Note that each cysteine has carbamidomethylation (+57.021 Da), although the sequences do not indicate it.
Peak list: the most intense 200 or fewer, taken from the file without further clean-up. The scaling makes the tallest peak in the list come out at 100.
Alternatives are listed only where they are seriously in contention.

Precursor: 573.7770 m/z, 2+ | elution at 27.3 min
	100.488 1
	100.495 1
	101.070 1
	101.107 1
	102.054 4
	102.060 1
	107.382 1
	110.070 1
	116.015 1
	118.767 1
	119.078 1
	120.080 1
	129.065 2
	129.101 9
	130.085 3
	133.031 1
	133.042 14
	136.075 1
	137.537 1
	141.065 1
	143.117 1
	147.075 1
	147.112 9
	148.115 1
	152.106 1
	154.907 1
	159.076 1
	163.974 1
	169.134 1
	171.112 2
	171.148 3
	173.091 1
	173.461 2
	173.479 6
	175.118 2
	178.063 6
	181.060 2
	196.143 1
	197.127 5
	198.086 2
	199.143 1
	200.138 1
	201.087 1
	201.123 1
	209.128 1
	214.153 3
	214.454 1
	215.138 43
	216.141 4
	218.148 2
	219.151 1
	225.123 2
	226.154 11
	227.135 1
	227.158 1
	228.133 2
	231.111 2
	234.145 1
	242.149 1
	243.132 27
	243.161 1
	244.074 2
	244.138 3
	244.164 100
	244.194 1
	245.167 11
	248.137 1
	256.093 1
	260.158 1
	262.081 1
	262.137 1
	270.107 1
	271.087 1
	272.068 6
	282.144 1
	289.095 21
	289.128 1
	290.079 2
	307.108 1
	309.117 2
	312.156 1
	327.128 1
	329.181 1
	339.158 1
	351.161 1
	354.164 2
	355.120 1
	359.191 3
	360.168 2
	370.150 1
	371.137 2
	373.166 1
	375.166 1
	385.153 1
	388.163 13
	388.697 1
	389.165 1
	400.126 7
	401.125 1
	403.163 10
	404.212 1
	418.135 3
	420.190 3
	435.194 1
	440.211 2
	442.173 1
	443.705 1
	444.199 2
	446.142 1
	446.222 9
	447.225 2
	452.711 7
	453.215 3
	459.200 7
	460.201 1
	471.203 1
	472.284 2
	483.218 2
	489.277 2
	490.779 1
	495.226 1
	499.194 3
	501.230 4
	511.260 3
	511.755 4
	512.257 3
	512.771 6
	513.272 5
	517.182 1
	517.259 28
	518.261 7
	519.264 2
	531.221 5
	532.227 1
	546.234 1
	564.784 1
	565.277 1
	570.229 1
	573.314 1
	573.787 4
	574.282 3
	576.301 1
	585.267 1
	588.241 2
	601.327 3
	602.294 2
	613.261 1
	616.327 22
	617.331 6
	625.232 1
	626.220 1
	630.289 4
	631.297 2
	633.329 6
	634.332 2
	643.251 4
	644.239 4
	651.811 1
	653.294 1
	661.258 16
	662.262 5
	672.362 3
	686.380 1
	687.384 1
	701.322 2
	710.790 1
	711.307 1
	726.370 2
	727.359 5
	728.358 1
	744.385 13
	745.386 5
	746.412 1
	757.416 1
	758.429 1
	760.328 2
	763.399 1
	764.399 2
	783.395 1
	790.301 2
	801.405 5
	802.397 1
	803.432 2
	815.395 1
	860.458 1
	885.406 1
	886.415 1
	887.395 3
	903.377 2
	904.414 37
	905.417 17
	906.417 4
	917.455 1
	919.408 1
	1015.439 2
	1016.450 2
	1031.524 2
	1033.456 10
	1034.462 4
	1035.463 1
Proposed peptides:
1) LECQVASDPK, probability 99%
Mass error: +0.7 ppm; Intensity explained: 70%; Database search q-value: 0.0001; Measured neutral mass: 1145.539 Da; Order not shown by the fragments: none
Matched peaks: 101.070 immonium Q, 101.107 immonium K, 102.054 immonium E, 129.101 y1-H2O, 130.085 y1-NH3, 133.042 immonium C(cam), 141.065 int(AS-H2O), 143.117 int(VA-CO), 147.112 y1, 148.115 y1 13C, 159.076 int(AS), 171.112 int(VA), 200.138 int(QV-CO), 215.138 a2, 216.141 a2 13C, 225.123 b2-H2O, 226.154 y2-H2O, 227.135 y2-NH3, 227.158 y2-H2O 13C, 228.133 int(QV), 243.132 b2, 244.138 b2 13C, 244.164 y2, 245.167 y2 13C, 272.068 int(EC-H2O), 289.095 int(CQ), 290.079 int(EC), 359.191 y3, 375.166 a3, 385.153 b3-H2O, 388.163 int(CQV), 389.165 int(CQV) 13C, 400.126 int(ECQ-H2O), 403.163 b3, 418.135 int(ECQ), 443.705 y8-H2O^2+, 444.199 y8-NH3^2+, 446.222 y4, 447.225 y4 13C, 452.711 y8^2+, 453.215 y8^2+ 13C, 459.200 int(CQVA), 460.201 int(CQVA) 13C, 517.259 y5, 518.261 y5 13C, 519.264 y5 13C2, 531.221 b4, 532.227 b4 13C, 602.294 a5, 613.261 b5-NH3, 616.327 y6, 617.331 y6 13C, 630.289 b5, 631.297 b5 13C, 701.322 b6, 726.370 y7-H2O, 727.359 y7-NH3, 728.358 y7-NH3 13C, 744.385 y7, 745.386 y7 13C, 887.395 y8-NH3, 903.377 b8, 904.414 y8, 905.417 y8 13C, 906.417 y8 13C2, 1015.439 y9-H2O, 1016.450 y9-H2O 13C, 1033.456 y9, 1034.462 y9 13C, 1035.463 y9 13C2

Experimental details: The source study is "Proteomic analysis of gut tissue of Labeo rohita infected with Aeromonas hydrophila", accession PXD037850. Sampled organism(s): Labeo rohita. The sample: material: intestine tissue; treatment: vehicle (PBS injection); time: 48 hours post infection. The peptides come from proteins digested with trypsin. Instrument = Orbitrap Fusion; fragmentation = HCD.